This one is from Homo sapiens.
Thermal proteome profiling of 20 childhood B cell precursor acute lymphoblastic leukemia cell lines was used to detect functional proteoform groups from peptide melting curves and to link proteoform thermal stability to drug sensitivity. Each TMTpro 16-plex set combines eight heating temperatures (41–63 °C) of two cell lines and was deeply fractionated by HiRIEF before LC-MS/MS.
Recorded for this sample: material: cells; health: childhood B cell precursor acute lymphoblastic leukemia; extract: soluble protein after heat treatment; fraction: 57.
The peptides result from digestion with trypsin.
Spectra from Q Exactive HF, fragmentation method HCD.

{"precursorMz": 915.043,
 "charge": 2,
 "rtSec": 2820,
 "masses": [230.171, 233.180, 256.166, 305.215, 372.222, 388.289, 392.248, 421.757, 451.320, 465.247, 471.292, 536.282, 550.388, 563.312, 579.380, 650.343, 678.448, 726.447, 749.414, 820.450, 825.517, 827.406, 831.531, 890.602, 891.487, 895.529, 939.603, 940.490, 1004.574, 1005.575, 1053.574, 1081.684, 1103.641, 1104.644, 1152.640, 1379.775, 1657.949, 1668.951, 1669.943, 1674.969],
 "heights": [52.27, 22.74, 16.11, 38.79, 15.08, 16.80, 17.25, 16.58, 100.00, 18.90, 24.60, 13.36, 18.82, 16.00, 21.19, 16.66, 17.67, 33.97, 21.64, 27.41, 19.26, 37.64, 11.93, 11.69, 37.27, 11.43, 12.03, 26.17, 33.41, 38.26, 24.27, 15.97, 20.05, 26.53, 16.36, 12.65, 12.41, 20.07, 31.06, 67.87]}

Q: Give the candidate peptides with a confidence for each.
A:
#1 (tmtpro)-SGNSVAALVFQK(tmtpro) - 0.99

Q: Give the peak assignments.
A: y1+ at 451.32, y2+ at 579.38, y3+ at 726.45, y4+ at 825.52, b1+ at 392.25, b3+ at 563.31, b4+ at 650.34, b5+ at 749.41, b6+ at 820.45, b7+ at 891.49, b8+ at 1004.57, b9+ at 1103.64, AAL internal at 256.17, intact tag at 305.22, b8+ iso1 at 1005.58, b9+ iso1 at 1104.64